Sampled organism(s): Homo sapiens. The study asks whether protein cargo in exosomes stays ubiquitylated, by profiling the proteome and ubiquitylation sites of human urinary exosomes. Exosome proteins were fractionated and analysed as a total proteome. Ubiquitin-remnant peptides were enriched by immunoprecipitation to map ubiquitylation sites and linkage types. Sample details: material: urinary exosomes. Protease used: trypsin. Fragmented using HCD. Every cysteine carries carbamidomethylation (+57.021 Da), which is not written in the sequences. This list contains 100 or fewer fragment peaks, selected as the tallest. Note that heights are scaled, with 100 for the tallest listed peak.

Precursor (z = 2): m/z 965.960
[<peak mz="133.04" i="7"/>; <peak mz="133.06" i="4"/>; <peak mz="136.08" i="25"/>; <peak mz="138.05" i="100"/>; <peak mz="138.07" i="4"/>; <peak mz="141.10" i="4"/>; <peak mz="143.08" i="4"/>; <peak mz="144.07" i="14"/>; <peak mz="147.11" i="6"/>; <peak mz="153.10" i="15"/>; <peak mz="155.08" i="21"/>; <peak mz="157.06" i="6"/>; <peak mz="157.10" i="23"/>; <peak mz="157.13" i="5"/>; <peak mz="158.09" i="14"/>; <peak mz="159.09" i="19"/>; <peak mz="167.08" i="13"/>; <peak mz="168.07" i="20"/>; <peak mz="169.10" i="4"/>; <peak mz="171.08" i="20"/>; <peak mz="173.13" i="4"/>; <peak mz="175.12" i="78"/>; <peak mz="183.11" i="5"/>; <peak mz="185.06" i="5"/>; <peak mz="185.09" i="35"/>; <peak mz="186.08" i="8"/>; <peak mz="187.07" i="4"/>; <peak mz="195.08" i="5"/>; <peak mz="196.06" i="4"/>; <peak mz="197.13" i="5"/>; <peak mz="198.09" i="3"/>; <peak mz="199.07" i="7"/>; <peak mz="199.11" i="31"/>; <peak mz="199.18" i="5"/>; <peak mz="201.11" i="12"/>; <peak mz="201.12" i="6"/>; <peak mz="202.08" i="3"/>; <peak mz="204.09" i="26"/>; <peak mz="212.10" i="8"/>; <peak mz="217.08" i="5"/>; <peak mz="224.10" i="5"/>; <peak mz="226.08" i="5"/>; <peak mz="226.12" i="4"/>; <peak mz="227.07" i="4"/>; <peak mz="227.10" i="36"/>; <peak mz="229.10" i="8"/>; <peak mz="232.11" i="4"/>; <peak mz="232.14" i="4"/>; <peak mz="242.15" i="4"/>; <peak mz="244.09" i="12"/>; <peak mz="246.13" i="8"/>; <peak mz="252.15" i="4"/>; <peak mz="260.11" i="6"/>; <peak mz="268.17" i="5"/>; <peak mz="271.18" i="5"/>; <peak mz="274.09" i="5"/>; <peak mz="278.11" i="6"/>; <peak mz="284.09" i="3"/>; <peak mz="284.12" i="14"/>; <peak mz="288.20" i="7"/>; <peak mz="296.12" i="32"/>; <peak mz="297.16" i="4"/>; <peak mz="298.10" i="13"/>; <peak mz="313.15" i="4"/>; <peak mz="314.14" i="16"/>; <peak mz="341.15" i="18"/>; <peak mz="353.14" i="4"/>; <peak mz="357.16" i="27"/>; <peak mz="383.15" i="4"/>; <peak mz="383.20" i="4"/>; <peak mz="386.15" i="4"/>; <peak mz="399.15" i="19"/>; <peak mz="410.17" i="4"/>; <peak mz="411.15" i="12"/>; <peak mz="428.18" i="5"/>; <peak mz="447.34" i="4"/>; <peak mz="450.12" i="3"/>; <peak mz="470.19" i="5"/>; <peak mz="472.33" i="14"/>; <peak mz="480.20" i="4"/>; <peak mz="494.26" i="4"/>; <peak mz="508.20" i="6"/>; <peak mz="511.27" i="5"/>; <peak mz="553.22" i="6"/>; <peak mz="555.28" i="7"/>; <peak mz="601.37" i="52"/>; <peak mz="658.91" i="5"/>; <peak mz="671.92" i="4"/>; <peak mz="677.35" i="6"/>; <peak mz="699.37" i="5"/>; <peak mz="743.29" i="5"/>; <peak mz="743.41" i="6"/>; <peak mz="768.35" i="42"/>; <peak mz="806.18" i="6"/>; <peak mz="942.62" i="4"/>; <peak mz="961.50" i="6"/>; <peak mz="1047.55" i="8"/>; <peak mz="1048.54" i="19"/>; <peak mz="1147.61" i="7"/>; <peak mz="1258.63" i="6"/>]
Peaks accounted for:
157.10 a2
158.09 y1-NH3
167.08 b2-H2O
175.12 y1
185.09 b2
271.18 y2-NH3
288.20 y2
296.12 b3-H2O
314.14 b3
341.15 int PEN
357.16 int PMQ
410.17 b4-H2O
411.15 b4-NH3
428.18 b4
472.33 y4
508.20 b5-NH3
601.37 y5
699.37 y6-NH3
961.50 y9
1048.54 y10
1147.61 y11
1258.63 y12-NH3
Best hit: SPENPMQVSSTGN(deam)ELAIR
Est. probability: 99%
PTMs: deamidation on N13
Calculated monoisotopic mass: 1929.9102 Da
Bond coverage: 10 of 17
Taxon: Homo sapiens
Observed mass: 1929.905 Da